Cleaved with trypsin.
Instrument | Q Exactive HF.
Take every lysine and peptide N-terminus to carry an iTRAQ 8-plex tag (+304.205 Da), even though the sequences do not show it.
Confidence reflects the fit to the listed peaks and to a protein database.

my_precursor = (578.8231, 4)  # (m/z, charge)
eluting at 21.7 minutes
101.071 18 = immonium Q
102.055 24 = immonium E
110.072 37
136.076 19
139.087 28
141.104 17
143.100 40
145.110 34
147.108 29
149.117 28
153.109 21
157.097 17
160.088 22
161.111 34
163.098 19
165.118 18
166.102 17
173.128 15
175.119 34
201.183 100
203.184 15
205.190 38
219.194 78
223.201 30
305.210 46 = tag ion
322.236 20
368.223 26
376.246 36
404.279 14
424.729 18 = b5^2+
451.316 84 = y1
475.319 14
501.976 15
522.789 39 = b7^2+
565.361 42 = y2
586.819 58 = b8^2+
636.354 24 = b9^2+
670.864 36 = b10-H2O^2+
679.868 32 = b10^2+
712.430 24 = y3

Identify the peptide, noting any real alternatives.
SGDRQPVQVSIEFNK, 99%